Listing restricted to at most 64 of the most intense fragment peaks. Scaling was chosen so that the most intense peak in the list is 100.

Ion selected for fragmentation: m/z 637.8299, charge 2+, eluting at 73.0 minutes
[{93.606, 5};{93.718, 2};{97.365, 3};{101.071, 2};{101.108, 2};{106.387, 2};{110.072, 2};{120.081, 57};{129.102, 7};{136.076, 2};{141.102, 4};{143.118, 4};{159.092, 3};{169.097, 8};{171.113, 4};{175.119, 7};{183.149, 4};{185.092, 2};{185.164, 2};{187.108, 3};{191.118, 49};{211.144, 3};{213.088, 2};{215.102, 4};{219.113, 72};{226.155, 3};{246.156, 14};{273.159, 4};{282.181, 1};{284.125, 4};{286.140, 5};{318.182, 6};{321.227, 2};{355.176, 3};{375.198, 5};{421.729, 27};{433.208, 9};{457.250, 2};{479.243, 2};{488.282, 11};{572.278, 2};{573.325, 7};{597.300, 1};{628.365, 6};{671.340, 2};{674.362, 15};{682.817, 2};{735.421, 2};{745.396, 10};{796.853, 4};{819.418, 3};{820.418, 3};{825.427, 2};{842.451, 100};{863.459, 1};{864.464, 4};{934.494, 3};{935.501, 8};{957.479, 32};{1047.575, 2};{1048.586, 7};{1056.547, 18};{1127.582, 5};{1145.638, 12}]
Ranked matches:
- FAVDPAWIEAR: 99%
Elemental formula: C60H87N15O16
Precursor error: -0.2 ppm
Explained intensity: 81%
Bonds covered: 10 of 10
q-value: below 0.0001
Protein: Sel1 domain protein repeat-containing protein (Pden_4745, A1BBB2)
Protein positions: 484-494
Order not shown by the fragments: none
Peak labels: 175.119 y1, 246.156 y2, 375.198 y3, 488.282 y4, 674.362 y5, 745.396 y6, 842.451 y7, 421.729 y7²⁺, 957.479 y8, 479.243 y8²⁺, 1056.547 y9, 1127.582 y10, 219.113 b2, 318.182 b3, 433.208 b4, 825.427 y7-NH3, 191.118 a2, 141.102 internal PA-CO, 143.118 internal AV-CO, 169.097 internal PA, 171.113 internal AV, 185.092 internal DP-CO, 187.108 internal VD-CO, 213.088 internal DP, 215.102 internal VD, 284.125 internal DPA, 286.140 internal AVD, 355.176 internal PAW, 597.300 internal PAWIE, 120.081 Imm-F, 159.092 Imm-W

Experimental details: Biological source: Paracoccus denitrificans SD1. Experimental condition: material: cells. The digest was prepared with trypsin. Peptides were fragmented with HCD and the spectra were recorded on Orbitrap Exploris 480.